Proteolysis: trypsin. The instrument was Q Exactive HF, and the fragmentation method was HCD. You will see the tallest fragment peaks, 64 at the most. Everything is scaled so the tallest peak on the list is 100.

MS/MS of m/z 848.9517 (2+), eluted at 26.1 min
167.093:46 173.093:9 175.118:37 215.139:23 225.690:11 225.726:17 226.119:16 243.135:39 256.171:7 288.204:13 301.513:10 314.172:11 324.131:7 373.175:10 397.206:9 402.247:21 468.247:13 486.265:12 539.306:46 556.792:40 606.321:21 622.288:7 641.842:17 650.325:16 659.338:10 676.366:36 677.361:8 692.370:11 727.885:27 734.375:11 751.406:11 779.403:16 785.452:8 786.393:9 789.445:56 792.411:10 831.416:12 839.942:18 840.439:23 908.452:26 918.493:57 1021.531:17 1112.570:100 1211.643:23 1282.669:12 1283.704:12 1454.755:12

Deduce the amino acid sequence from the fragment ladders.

The neutral mass is 1695.889 Da for the 2+ precursor at m/z 848.9517.

y ions read from the C-terminal end; the starting point is water plus a proton (19.018):
y1 175.118: +156.100 = R
y2 288.204: +113.086 = L/I
y3 402.247: +114.043 = N
y4 539.306: +137.059 = H
y5 676.366: +137.060 = H
y6 789.445: +113.079 = L/I
y7 918.493: +129.048 = E
y8 1112.570: +194.077 = H(+57.02)
y9 1211.643: +99.073 = V
y10 1282.669: +71.026 = A
y12 1454.755: +172.086 = possibly A + T (order not shown)
From the final y ion to the full peptide (MH+): 242.14 = possibly E + L/I, or K + N (order not shown)

Series: b; read from: N-terminus; start: a proton (1.007):
b2 243.135: +242.128 = possibly E + L/I, or K + N (order not shown)
b3 314.172: +71.037 = A
b5 486.265: +172.093 = possibly A + T (order not shown)
b? 779.403: +293.138 = an unassigned stretch
b? 908.452: +129.049 = E
b? 1021.531: +113.079 = L/I

b 314.172 plus y 1282.669 differs from the neutral mass plus two protons by 101.06 = T

From these steps alone: <gap 242.128>ATAVH[+57.0215]ELHHNLR. Leu and Ile weigh the same, so both are written L.

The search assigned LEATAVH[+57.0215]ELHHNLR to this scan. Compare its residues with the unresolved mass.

The gap of 242.128 is LE, calculated 242.127.
The peptide's calculated mass is 1695.881 Da.

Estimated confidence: 90%
Assigned peaks:
- int AT, 173.093
- y1, 175.118
- a2, 215.139
- b2, 243.135
- y2, 288.204
- b3, 314.172
- int H[+57.0215]E, 324.131
- int EATA, 373.175
- b4-H2O, 397.206
- y3, 402.247
- b5-H2O, 468.247
- b5, 486.265
- y4, 539.306
- y8^2+, 556.792
- y9^2+, 606.321
- y10^2+, 641.842
- y5-NH3, 659.338
- y5, 676.366
- y11^2+, 692.370
- y12^2+, 727.885
- b7, 779.403
- y6, 789.445
- y13^2+, 792.411
- parent-H2O^2+, 839.942
- parent-NH3^2+, 840.439
- b8, 908.452
- y7, 918.493
- b9, 1021.531
- y8, 1112.570
- y9, 1211.643
- y10, 1282.669
- y12, 1454.755